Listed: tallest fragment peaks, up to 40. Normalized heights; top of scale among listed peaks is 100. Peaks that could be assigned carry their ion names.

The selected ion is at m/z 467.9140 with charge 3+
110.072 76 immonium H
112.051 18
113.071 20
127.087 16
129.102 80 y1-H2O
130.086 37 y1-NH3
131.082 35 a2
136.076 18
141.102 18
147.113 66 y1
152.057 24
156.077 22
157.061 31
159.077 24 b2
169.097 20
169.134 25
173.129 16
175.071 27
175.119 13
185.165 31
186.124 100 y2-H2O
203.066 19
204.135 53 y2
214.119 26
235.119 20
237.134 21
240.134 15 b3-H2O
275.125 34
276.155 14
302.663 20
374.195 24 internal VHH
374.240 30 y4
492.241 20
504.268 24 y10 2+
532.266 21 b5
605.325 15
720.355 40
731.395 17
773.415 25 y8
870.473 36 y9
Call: GTVHHPGENVGIGK
Est. probability: 99%
Chemical formula: C60H96N20O19 | Calculated monoisotopic mass: 1400.7161 Da | Error: +2.9 ppm | Matched intensity: 54% | Bonds covered: 7 of 13 | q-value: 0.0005 | Residues whose order the peaks leave open: G1-T2, V3-H4, G7-V10, G11-I12

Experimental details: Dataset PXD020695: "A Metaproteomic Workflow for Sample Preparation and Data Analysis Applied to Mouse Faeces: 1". Sample details: organism: mouse gut metagenome; material: faeces. Cleavage enzyme: trypsin. Acquired on Q Exactive HF with HCD.